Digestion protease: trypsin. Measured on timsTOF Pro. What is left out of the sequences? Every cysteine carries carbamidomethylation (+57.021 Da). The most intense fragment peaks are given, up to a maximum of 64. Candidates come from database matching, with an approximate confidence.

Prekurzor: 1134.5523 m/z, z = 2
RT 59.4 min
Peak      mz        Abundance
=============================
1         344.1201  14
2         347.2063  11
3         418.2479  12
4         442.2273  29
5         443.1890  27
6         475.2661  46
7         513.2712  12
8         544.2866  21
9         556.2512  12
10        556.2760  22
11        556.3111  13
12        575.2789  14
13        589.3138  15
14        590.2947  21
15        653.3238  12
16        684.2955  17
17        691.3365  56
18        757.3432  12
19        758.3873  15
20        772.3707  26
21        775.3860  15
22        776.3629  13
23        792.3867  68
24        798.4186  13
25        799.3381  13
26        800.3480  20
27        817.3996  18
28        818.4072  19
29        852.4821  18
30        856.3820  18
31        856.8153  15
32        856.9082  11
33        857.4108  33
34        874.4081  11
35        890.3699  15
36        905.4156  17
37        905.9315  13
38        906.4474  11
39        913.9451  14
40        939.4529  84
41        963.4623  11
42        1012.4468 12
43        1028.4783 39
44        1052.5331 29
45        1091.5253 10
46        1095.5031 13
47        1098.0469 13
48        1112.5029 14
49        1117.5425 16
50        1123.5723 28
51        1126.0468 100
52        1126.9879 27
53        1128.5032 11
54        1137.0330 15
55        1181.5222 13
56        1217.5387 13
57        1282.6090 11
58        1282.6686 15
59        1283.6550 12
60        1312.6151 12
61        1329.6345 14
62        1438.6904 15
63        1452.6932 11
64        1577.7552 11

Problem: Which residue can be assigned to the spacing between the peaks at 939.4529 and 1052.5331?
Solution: Gap 113.0802: leucine or isoleucine (L/I), residue mass 113.0841.

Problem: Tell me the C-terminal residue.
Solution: The residue is arginine (R).

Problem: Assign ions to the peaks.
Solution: 347.2063 y(3) +TAR | 418.2479 y(4) +A | 475.2661 y(5) +G | 590.2947 y(6) +N[Deamidated] | 691.3365 y(7) +T | 792.3867 y(8) +T | 939.4529 y(9) +F | 1052.5331 y(10) +I | 1123.5723 y(11) +A | 1452.6932 y(15) | 856.9082 y(17)++ +PY | 913.9451 y(18)++ +N | 1028.4783 y(20)++ +ND | 442.2273 b(4) | 556.2760 b(5) +N | 653.3238 b(6) +P | 1329.6345 b(13) | 1577.7552 b(15) +FT | 905.4156 y(18)-NH3++ | 856.3820 b(8)-NH3 | 1128.5032 b(11)-NH3 | 1312.6151 b(13)-NH3 | 1126.0468 prec-NH3++ | 344.1201 int. NDN

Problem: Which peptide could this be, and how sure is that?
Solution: VINDNPYGNGTAIFTTN[Deamidated]GATAR, near certain

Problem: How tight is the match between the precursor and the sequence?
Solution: By calculation the m/z is 1134.5482, which means an error of +3.6 ppm.

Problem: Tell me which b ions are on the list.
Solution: b4, b5, b6, b13 and b15.

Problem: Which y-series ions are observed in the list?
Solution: y3, y4, y5, y6, y7, y8, y9, y10, y11, y15, y17, y18 and y20.

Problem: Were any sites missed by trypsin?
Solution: Zero.